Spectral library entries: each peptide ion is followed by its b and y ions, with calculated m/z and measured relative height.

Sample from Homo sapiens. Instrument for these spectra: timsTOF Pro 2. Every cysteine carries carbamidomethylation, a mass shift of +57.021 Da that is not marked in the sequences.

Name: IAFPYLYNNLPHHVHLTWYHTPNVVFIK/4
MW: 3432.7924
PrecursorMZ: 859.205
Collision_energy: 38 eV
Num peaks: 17
260.197 42 y2+
332.197 63 b3+
407.265 69 y3+
506.334 83 y4+
527.806 78 y9++
609.338 100 y10++
809.443 75 y13++
816.498 85 y7+
868.460 100 b7+
877.972 36 y14++
917.545 47 y8+
996.036 37 y16++
1054.604 17 y9+
1096.546 36 b9+
1217.668 22 y10+
1365.209 76 y22++
1551.809 17 y25++

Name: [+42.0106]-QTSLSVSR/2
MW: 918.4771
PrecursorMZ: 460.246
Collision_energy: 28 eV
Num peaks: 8
262.151 21 y2+
359.156 29 b3+
361.219 5 y3+
448.251 100 y4+
472.240 21 b4+
561.336 60 y5+
648.367 33 y6+
658.341 30 b6+

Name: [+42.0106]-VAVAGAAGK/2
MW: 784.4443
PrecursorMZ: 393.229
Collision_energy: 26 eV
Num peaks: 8
275.171 46 y3+
312.192 43 b3+
346.208 41 y4+
383.229 11 b4+
403.230 100 y5+
440.250 20 b5+
511.287 12 b6+
639.346 5 b8+

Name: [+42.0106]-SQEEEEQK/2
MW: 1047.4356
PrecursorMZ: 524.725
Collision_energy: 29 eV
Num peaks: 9
258.108 100 b2+
275.171 24 y2+
387.151 68 b3+
404.214 94 y3+
533.257 72 y4+
662.299 92 y5+
774.279 44 b6+
791.342 94 y6+
919.400 20 y7+

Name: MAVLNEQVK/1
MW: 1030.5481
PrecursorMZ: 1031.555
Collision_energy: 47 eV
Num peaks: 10
203.085 82 b2+
374.240 40 y3+
503.282 100 y4+
529.280 68 b5+
617.325 63 y5+
658.323 79 b6+
730.409 92 y6+
786.381 39 b7+
829.478 74 y7+
885.450 77 b8+

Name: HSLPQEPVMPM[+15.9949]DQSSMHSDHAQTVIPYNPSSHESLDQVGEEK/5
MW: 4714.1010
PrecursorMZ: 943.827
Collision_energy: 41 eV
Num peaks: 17
338.182 14 b3+
395.198 100 b7++
444.732 81 b8++
462.219 51 y4+
510.253 29 b9++
558.779 26 b10++
561.288 47 y5+
563.294 53 b5+
679.315 37 y12++
689.346 41 y6+
692.336 53 b6+
771.358 50 y14++
888.457 39 b8+
958.437 77 y17++
974.921 24 b17++
1019.498 48 b9+
1064.513 43 y19++